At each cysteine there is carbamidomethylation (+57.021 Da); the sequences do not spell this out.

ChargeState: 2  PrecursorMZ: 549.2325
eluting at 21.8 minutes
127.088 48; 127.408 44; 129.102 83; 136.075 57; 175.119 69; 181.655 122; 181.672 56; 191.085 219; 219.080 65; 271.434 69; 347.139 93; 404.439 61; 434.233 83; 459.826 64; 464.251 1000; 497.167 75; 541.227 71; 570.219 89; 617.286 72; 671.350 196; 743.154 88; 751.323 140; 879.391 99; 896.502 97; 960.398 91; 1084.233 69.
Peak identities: 464.251 y4+, 751.323 y7+, 879.391 y8+, 219.080 b2+, 347.139 b3+, 129.102 y1-H2O+, 570.219 b6-CH4SO+, 191.085 a2+, 136.075 Y immonium
Best candidate: M[Oxidation]AQDGDPGYK 0.90
Theoretical neutral mass: 1096.4495 Da
Precursor error: +0.8 ppm
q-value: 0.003
From protein: Putative trans-acting enoyl reductase Rv2449c (Rv2449c, O53176)
Observed mass: 1096.450 Da

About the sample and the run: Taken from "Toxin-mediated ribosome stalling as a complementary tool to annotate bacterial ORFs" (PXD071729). The specimen is from Mycobacterium tuberculosis H37Rv. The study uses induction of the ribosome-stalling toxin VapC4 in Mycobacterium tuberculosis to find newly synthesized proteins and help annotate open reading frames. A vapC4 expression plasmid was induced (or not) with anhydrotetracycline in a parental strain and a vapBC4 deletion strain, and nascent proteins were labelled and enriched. The proteins underwent trypsin digestion. These spectra were measured on Orbitrap Eclipse.